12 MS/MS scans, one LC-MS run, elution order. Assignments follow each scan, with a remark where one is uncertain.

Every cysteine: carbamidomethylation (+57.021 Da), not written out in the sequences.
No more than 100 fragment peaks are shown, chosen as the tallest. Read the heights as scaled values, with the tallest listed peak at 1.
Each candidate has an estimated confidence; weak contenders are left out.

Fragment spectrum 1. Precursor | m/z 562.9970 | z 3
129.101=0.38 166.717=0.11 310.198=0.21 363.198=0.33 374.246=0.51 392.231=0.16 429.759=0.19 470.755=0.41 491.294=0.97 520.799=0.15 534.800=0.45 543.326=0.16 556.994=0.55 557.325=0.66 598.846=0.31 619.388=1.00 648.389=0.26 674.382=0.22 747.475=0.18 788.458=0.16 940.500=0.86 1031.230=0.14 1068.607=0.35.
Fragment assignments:
  747.48 y5
  374.25 y5²⁺
  940.50 b9
  556.99 precursor-H2O³⁺
  557.33 precursor-NH3³⁺
Top hit: [Acetyl]-LQITNASLGLRFRR
Reliability: low, 60%

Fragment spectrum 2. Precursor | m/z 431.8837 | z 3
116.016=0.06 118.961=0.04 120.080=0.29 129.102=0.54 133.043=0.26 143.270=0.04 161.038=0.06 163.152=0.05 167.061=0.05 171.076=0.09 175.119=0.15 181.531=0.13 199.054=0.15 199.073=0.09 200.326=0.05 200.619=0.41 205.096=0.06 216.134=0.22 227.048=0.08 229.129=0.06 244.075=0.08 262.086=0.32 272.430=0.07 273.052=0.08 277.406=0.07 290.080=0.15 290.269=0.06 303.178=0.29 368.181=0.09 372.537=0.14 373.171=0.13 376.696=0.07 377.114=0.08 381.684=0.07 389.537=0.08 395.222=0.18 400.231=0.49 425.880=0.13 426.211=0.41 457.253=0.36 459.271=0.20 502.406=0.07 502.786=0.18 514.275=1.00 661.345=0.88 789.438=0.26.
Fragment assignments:
  175.12 y1 +R
  303.18 y3 +GA
  400.23 y4 +P
  200.62 y4²⁺
  457.25 y5 +G
  229.13 y5²⁺
  514.28 y6 +G
  661.35 y7 +F
  789.44 y8 +K
  395.22 y8²⁺
  459.27 y9²⁺ +K
  502.79 y10²⁺ +S
  290.08 b2 +CE
  377.11 b3 +S
  381.68 b6-H2O²⁺
  133.04 a1
  262.09 a2
  425.88 precursor-H2O³⁺
  426.21 precursor-NH3³⁺
  205.10 int(FG)
  216.13 int(SK)
  120.08 immonium F
Top hit: CESKKFGGPGAR
Reliability: very high, 99%
Mass error: -0.2 ppm
Protein: Small ribosomal subunit protein uS9 (RPS16, P62249)
Organism: Homo sapiens
Stretches of unproven order: C1-E2, G10-A11

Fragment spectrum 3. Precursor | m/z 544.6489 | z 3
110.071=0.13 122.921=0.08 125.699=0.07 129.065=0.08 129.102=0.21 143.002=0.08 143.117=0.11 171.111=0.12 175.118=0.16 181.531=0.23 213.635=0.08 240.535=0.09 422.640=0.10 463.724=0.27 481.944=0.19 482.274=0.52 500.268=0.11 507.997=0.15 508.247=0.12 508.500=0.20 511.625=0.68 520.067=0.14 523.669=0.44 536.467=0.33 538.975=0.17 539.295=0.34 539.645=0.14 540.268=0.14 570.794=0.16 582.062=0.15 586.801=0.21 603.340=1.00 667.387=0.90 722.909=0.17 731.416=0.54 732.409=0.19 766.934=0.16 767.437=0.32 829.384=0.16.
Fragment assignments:
  175.12 y1 +R
  539.30 y9²⁺
  603.34 y10²⁺ +K
  667.39 y11²⁺ +K
  731.42 y12²⁺ +Q
  766.93 y13²⁺ +A
  511.63 y13³⁺
  171.11 b2 +VA
  722.91 y12-NH3²⁺
  143.12 a2
  538.98 precursor-NH3³⁺
Top hit: VAQKKASFLRAQER
Reliability: high, 90%
Mass error: -1.1 ppm
Protein: Large ribosomal subunit protein uL18 (RPL5, P46777)
Organism: Homo sapiens
Stretches of unproven order: A6-E13

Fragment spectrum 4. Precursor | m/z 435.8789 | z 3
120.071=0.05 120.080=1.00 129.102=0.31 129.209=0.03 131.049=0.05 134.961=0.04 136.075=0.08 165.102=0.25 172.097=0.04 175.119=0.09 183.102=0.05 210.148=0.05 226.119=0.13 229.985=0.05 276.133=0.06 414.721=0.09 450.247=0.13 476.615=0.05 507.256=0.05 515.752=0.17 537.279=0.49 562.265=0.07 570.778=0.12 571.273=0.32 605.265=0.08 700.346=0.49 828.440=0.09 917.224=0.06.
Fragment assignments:
  175.12 y1 +R
  450.25 y3 +FQ
  537.28 y4 +S
  700.35 y5 +Y
  828.44 y6 +K
  414.72 y6²⁺
  515.75 y8²⁺ +SD
  276.13 b2 +FQ
  570.78 y9-H2O²⁺
  571.27 y9-NH3²⁺
  120.08 immonium F
  136.08 immonium Y
Top hit: FQSDKYSFQR
Reliability: very high, 99%
Mass error: -0.1 ppm
Protein: Sacsin (SACS, Q9NZJ4)
Organism: Homo sapiens
Stretches of unproven order: F1-Q2, S3-D4, F8-Q9

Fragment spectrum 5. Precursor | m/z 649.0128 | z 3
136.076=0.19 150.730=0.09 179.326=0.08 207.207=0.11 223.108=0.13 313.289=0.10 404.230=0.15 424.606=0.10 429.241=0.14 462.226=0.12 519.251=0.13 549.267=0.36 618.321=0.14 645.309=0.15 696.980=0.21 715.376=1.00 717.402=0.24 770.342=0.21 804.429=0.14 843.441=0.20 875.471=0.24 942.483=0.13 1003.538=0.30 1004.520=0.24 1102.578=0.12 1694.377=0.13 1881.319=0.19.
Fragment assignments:
  404.23 y4
  519.25 y5 +D
  618.32 y6 +V
  715.38 y7 +P
  843.44 y8 +Q
  942.48 y9 +V
  717.40 b7
  804.43 b8 +S
  875.47 b9 +A
  1003.54 b10 +Q
  1102.58 b11 +V
  429.24 b9-H2O²⁺
  136.08 immonium Y
Top hit: ALRAAAYSAQVQPVDGATR
Reliability: very high, 99%
Mass error: -0.6 ppm
Protein: UPF0488 protein C8orf33 (C8orf33, Q9H7E9)
Organism: Homo sapiens
Stretches of unproven order: A1-Y7, G16-R19

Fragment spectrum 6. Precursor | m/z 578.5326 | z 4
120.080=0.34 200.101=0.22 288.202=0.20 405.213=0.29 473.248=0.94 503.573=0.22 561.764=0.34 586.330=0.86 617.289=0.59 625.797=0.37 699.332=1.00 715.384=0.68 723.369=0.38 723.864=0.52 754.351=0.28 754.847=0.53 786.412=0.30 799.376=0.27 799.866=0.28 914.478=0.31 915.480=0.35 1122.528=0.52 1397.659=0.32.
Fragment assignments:
  405.21 y3 +TER
  1122.53 y9
  561.76 y9²⁺
  625.80 y10²⁺ +Q
  1397.66 y11 +F
  699.33 y11²⁺
  473.25 b4
  586.33 b5 +I
  715.38 b6 +E
  786.41 b7 +A
  914.48 b8 +Q
  617.29 y10-NH3²⁺
  754.35 y12-H2O²⁺
  754.85 y12-NH3²⁺
  120.08 immonium F
  915.48 b8 13C
Top hit: RTSQIEAQFQSDCQKVTER
Reliability: high, 90%
Mass error: -0.4 ppm
Protein: Ninein (NIN, Q8N4C6)
Organism: Homo sapiens
Stretches of unproven order: R1-Q4, S11-V16, T17-R19

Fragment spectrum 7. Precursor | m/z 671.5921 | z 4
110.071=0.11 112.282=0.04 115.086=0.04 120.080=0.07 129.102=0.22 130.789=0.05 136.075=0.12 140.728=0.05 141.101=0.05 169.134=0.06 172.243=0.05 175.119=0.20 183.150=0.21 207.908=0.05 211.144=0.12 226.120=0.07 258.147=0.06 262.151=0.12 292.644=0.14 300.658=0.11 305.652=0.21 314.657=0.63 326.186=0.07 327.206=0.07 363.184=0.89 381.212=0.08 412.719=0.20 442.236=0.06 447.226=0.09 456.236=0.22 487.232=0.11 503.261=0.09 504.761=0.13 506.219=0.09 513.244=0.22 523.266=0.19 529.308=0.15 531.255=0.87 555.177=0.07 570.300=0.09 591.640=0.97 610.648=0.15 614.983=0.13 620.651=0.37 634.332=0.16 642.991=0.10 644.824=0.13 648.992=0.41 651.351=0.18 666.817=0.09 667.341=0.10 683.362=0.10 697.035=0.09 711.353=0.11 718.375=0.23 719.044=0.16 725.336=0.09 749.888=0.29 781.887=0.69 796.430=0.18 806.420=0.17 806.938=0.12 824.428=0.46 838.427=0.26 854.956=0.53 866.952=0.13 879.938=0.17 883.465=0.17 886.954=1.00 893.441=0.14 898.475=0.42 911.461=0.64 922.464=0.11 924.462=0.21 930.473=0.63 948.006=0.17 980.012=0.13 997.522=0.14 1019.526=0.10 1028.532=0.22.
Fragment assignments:
  175.12 y1 +R
  529.31 y8²⁺
  651.35 y10²⁺ +ED
  781.89 y12²⁺ +NM[Oxidation]
  838.43 y13²⁺ +I
  886.95 y14²⁺ +P
  591.64 y14³⁺
  930.47 y15²⁺ +S
  620.65 y15³⁺
  980.01 y16²⁺ +V
  1028.53 y17²⁺ +P
  718.38 y18³⁺ +P
  531.26 b5
  314.66 b6²⁺ +P
  363.18 b7²⁺ +P
  824.43 b8 +V
  412.72 b8²⁺
  911.46 b9 +S
  456.24 b9²⁺
  504.76 b10²⁺ +P
  749.89 y12-CH4SO²⁺
  854.96 y14-CH4SO²⁺
  898.48 y15-CH4SO²⁺
  948.01 y16-CH4SO²⁺
  1019.53 y17-H2O²⁺
  513.24 b5-H2O
  305.65 b6-H2O²⁺
  806.42 b8-H2O
  447.23 b9-H2O²⁺
  503.26 a5
  796.43 a8
  883.47 a9
  667.34 precursor-NH3⁴⁺
  183.15 int(PI-CO)
  211.14 int(PI)
  381.21 int(PPVS)
Top hit: SRDATPPVSPINM[Oxidation]EDQERIKVER
Reliability: high, 90%
Mass error: -0.1 ppm
Protein: Transcription factor JunB (JUNB, P17275)
Organism: Homo sapiens
Stretches of unproven order: S1-T5, N12-M13, E14-D15, Q16-E22

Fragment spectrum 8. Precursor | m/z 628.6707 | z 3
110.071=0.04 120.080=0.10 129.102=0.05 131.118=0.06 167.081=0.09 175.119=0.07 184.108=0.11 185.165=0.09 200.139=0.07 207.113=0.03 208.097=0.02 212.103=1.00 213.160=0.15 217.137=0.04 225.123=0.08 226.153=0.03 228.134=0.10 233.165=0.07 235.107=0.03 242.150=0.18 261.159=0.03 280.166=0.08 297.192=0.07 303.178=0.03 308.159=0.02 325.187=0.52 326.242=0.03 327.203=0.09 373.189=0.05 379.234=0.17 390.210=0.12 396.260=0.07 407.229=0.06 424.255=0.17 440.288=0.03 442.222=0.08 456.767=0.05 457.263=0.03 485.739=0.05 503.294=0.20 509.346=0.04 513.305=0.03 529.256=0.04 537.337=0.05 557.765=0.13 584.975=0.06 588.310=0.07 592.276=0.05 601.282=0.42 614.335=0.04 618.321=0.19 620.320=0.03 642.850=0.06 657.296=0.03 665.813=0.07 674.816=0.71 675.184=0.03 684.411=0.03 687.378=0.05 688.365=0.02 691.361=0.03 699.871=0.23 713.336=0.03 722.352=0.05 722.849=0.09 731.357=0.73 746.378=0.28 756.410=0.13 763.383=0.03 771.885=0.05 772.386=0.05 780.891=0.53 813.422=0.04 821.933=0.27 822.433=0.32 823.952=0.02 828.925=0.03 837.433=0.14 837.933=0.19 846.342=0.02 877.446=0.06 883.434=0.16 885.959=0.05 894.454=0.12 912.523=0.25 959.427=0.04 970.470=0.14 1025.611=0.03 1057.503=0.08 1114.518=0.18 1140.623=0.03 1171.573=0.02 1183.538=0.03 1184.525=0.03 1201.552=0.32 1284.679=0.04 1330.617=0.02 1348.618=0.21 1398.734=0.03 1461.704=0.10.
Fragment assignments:
  175.12 y1 +R
  588.31 y5
  687.38 y6 +V
  912.52 y8 +PK
  456.77 y8²⁺
  1025.61 y9 +L
  513.31 y9²⁺
  1140.62 y10 +D
  614.34 y11²⁺ +S
  1284.68 y12 +G
  642.85 y12²⁺
  1398.73 y13 +N
  699.87 y13²⁺
  756.41 y14²⁺ +I
  821.93 y15²⁺ +M
  885.96 y16²⁺ +Q
  242.15 b2 +IQ
  373.19 b3 +M
  691.36 y13-NH3²⁺
  813.42 y15-NH3²⁺
  877.45 y16-NH3²⁺
  225.12 b2-NH3
  822.43 y15²⁺ 13C
Top hit: IQMINGSDLPKVSTQPR
Reliability: very high, 99%
Mass error: -1.7 ppm
Protein: Protein LTV1 homolog (LTV1, Q96GA3)
Organism: Homo sapiens
Stretches of unproven order: P10-K11, S13-P16
Apparently also in the isolation window: PNIVLFSGSSHQDLSQR [z=3] - b2 212.10, y2 303.18, b3 325.19, y3 390.21, b4 424.26, y4 503.29, b5 537.34, y5 618.32, b6 684.41, y6 746.38, y7 883.43, y8 970.47, y9 1057.50, y10 1114.52, y11 1201.55, y12 1348.62, y13 1461.70

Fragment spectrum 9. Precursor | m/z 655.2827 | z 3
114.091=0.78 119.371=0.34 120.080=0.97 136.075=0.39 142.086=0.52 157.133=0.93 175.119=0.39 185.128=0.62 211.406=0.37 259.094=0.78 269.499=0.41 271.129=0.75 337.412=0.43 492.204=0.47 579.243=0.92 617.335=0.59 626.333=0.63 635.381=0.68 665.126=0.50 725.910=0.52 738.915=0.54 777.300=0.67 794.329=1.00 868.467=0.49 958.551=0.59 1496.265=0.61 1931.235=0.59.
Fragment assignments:
  175.12 y1 +R
  492.20 y4 +DSD
  579.24 y5 +S
  794.33 y7 +NT
  185.13 b2 +AL
  777.30 y7-NH3
  157.13 a2
  120.08 immonium F
  136.08 immonium Y
Top hit: ALSMYEEAFQNTSDSDR
Reliability: high, 90%
Mass error: -0.1 ppm
Protein: Nuclear pore complex protein Nup98-Nup96 (NUP98, P52948)
Organism: Homo sapiens
Stretches of unproven order: A1-L2, S3-Q10, N11-T12, D14-D16

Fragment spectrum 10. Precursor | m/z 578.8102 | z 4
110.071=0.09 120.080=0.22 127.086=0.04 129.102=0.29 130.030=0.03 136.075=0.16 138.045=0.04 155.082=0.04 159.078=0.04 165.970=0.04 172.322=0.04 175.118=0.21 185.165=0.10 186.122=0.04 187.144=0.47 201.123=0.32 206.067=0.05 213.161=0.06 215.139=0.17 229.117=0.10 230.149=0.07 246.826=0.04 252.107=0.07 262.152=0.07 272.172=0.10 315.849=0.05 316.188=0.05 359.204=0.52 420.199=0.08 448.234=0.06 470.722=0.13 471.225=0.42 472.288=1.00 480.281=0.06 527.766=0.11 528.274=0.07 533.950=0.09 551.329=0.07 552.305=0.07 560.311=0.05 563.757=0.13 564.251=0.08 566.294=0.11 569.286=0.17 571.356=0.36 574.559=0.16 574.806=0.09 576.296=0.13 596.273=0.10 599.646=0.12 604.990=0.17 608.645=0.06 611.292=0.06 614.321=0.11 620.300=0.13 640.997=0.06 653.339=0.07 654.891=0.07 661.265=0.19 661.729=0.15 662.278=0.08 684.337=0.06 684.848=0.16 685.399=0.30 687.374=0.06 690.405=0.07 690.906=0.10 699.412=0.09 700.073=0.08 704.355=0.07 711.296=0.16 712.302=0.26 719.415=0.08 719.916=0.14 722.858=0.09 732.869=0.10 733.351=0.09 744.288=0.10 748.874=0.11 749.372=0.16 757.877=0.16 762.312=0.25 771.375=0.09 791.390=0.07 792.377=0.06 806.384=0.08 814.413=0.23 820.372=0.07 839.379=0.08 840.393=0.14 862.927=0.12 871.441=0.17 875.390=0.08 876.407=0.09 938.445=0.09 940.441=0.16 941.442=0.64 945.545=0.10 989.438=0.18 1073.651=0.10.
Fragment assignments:
  175.12 y1 +R
  272.17 y2 +P
  359.20 y3 +S
  472.29 y4 +L
  571.36 y5 +V
  685.40 y6 +N
  945.55 y8 +FL
  1073.65 y9 +K
  719.42 y12²⁺ +NHL
  551.33 y14³⁺ +TL
  661.27 b5
  762.31 b6 +T
  875.39 b7 +L
  989.44 b8 +N
  563.76 b9²⁺ +H
  620.30 b10²⁺ +L
  684.34 b11²⁺ +K
  757.88 b12²⁺ +F
  814.41 b13²⁺ +L
  871.44 b14²⁺ +N
  614.32 b15³⁺ +V
  744.29 b6-H2O
  611.29 b10-H2O²⁺
  748.87 b12-H2O²⁺
  749.37 b12-NH3²⁺
  862.93 b14-NH3²⁺
  574.56 precursor-NH3⁴⁺
  185.17 int(VL-CO)
  187.14 int(TL-CO)
  201.12 int(LS)
  213.16 int(VL)
  215.14 int(TL)
  252.11 int(NH)
  110.07 immonium H
  120.08 immonium F
  574.81 precursor-NH3⁴⁺ 13C
  719.92 y12²⁺ 13C
Top hit: REMEDTLNHLKFLNVLSPR
Reliability: very high, 99%
Mass error: +0.4 ppm
Protein: Insulin-like growth factor-binding protein 3 (IGFBP3, P17936)
Organism: Homo sapiens
Stretches of unproven order: R1-D5

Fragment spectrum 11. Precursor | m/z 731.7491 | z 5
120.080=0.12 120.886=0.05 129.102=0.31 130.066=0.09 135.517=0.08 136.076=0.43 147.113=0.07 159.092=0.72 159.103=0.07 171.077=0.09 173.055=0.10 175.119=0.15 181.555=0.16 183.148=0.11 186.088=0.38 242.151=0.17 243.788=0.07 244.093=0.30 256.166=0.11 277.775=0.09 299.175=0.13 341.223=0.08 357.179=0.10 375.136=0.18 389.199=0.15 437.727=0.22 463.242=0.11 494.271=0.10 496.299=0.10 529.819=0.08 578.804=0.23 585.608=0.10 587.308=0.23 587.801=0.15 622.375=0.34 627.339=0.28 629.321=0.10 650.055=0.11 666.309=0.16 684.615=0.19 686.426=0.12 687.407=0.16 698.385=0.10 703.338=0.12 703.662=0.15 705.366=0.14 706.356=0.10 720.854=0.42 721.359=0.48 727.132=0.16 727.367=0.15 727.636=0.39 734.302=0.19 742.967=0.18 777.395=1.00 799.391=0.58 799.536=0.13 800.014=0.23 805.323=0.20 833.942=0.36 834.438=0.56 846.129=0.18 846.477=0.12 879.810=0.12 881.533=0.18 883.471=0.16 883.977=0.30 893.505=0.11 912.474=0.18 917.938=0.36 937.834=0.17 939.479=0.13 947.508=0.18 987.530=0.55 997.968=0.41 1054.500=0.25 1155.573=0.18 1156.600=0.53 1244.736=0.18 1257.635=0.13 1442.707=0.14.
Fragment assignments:
  175.12 y1 +R
  496.30 y4 +AHI
  627.34 y5 +M
  799.39 y7 +GD
  912.47 y8 +L
  1156.60 y10 +PF
  578.80 y10²⁺
  1257.64 y11 +T
  629.32 y11²⁺
  917.94 y16²⁺
  997.97 y17²⁺ +C
  1054.50 y18²⁺ +L
  703.34 y18³⁺
  706.36 b6
  777.40 b7 +A
  389.20 b7²⁺
  437.73 b8²⁺ +P
  987.53 b9 +L
  494.27 b9²⁺
  587.31 b10²⁺ +W
  357.18 int(DQL)
  375.14 int(MDQ)
  120.08 immonium F
  159.09 immonium W
Top hit: TPLQHEAPLWMDQLCTGCMKTPFLGDMAHIR
Reliability: very high, 99%
Mass error: +0.5 ppm
Protein: 5'-nucleotidase domain-containing protein 2 (NT5DC2, Q9H857)
Organism: Homo sapiens
Stretches of unproven order: T1-E6, M11-Q13, T16-K20, P22-F23, G25-D26, A28-I30

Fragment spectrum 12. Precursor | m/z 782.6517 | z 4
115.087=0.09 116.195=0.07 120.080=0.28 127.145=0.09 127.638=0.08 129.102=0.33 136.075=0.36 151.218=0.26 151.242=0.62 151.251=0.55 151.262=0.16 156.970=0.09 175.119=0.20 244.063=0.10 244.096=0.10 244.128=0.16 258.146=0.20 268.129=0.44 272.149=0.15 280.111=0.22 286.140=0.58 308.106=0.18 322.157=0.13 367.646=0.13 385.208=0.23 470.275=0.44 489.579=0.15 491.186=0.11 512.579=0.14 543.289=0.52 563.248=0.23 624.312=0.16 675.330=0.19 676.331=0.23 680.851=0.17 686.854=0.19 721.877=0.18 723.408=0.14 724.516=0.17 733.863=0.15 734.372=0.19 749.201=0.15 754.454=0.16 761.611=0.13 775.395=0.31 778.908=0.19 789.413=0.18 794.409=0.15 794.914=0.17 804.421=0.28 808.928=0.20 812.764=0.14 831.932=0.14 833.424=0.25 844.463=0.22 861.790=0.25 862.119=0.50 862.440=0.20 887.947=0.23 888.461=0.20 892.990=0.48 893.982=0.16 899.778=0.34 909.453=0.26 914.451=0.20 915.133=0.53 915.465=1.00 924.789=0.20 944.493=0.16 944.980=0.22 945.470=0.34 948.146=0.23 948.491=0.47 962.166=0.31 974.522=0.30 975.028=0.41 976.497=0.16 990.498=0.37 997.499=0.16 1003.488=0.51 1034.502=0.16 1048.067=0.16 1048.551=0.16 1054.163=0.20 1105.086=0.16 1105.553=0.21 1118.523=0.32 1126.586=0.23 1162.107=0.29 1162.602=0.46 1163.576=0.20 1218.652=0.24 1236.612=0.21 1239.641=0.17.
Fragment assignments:
  175.12 y1 +R
  543.29 y5
  272.15 y5²⁺
  1003.49 y9
  1118.52 y10 +D
  794.41 y14²⁺
  944.98 y17²⁺ +SDV
  962.17 y25³⁺
  721.88 y25⁴⁺
  244.13 b3 +SGV
  754.45 b7
  1126.59 b10 +QDE
  862.44 b23³⁺
  120.08 immonium F
  794.91 y14²⁺ 13C
Top hit: SGVLQRLQDELSDVIDIKDPDFTPAAER
Reliability: high, 90%
Mass error: -1.8 ppm
Protein: Protein SHQ1 homolog (SHQ1, Q6PI26)
Organism: Homo sapiens
Stretches of unproven order: S1-V3, L4-L7, Q8-E10, S12-V14, I15-K18, P20-T23, P24-E27

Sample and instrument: Sample source (organism): Homo sapiens. The study asks whether N-terminal cysteine proteins are acetylated by NatA or oxidised by the oxygen-sensing enzyme ADO. Here, FLAG-tagged JunB was immunoprecipitated from ADO knockout HAP1 cells treated with control siRNA or siRNA against NAA10 or NAA20, with two biological replicates each. The JunB N-terminal acetylation status was then determined by LC-MS/MS. Sample details: strain: HAP1; material: cells; genotype: ADO knockout, transfected with JUNB-FLAG plasmid; health: chronic myelogenous leukemia derived cell line; treatment: non-targeting control siRNA; dose: 25 nM siRNA; medium: IMDM; extract: JUNB-FLAG immunoprecipitation (Flag-Trap), Arg-C digest. Instrument = Orbitrap Eclipse; fragmentation = HCD.